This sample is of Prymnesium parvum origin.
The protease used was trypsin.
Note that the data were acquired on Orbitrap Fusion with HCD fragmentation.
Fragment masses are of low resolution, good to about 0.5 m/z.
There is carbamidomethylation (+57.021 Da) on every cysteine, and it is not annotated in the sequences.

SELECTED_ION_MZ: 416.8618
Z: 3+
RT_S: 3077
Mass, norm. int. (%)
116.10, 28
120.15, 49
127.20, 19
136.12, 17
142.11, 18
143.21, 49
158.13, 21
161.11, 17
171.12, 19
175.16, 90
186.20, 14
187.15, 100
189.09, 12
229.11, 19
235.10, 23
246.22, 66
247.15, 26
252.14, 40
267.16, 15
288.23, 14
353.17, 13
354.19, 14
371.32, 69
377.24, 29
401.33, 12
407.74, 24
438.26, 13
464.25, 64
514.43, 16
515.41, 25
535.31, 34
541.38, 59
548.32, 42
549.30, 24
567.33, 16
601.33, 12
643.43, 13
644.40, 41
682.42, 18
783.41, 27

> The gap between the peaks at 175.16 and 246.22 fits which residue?
The two peaks differ by 71.06; this matches alanine (A), residue mass 71.04.

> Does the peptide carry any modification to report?
No, nothing to report.

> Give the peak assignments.
175.16 y1 +R, 246.22 y2 +A, 377.24 y3 +M, 464.25 y4 +S, 535.31 y5 +A, 682.42 y6 +F, 783.41 y7 +T, 158.13 y1-17, 187.15 a2, 438.26 a4, 567.33 b5 or y10^2+, 120.15 Imm-F

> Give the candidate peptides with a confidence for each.
  DVNHTFASMAR	99%